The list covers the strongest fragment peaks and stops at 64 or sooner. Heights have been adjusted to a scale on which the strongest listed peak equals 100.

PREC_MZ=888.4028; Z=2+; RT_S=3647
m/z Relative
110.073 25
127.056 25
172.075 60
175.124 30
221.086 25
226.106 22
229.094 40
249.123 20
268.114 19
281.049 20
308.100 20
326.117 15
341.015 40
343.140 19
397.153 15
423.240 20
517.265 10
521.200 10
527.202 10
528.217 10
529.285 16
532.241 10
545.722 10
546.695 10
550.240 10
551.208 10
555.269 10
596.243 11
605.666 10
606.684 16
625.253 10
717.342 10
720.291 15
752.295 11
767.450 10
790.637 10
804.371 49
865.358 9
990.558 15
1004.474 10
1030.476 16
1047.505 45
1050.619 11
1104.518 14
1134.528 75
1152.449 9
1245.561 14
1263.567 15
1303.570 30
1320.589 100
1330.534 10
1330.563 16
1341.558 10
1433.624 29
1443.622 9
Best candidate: NGGNLGESGSVSYMFTR
Probability correct: 99%
Competing matches: none found
PTMs: none
Chemical formula: C74H114N22O27S
Monoisotopic mass: 1774.7944 Da
Precursor error: -1.9 ppm
Explained intensity: 40%
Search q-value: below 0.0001
Precursor neutral mass: 1774.791 Da
Order not fixed by the main ion series: N1-G3, G9-V11, Y13-M14, F15-R17
Assigned peaks:
m/z 1320.589: y_12
m/z 1134.528: y_10
m/z 804.371: y_6
m/z 1047.505: y_9
m/z 229.094: b_3
m/z 1303.570: y_12-NH3
m/z 423.240: y_3
m/z 343.140: b_4
m/z 1030.476: y_9-NH3
m/z 1263.567: y_11
m/z 1245.561: y_11-H2O
m/z 625.253: b_7-NH3
m/z 717.342: y_5

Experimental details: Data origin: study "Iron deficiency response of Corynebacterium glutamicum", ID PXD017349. Organism(s): Corynebacterium glutamicum ATCC 13032. Proteins were digested with trypsin. Instrument = TripleTOF 6600.